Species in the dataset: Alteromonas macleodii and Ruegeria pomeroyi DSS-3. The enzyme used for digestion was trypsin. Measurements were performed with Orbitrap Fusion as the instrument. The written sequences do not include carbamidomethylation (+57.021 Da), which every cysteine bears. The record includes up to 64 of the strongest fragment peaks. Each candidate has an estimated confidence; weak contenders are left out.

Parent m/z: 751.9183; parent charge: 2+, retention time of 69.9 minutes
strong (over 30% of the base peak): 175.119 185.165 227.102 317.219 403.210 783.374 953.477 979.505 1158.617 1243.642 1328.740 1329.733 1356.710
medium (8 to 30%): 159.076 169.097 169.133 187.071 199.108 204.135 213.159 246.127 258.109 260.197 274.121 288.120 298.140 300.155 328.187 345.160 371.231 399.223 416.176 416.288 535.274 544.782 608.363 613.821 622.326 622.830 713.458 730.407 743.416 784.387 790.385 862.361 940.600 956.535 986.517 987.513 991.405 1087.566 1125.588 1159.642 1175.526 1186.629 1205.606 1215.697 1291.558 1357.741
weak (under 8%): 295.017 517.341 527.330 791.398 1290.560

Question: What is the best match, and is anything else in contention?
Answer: TGEQFARPVTVGIK, probability 0.99

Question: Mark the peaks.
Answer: 159.076 [b2], 260.197 [y2], 288.120 [b3], 317.219 [y3], 371.231 [int(TVGI)], 416.176 [b4], 416.288 [y4], 517.341 [y5], 535.274 [b10-18(2+)], 608.363 [y11(2+)], 613.821 [b12-17(2+)], 622.326 [b12(2+)], 713.458 [y7], 743.416 [p-17(2+)], 790.385 [b7], 940.600 [y9], 986.517 [b9], 987.513 [b9 M+1], 1087.566 [b10], 1186.629 [b11], 1243.642 [b12], 1328.740 [a13], 1329.733 [a13 M+1], 1356.710 [b13]
Probably mixed in: LVDALEDDDDVQR (2+), giving 175.119 [y1], 213.159 [b2], 328.187 [b3], 399.223 [b4], 862.361 [y7], 991.405 [y8], 1175.526 [y10]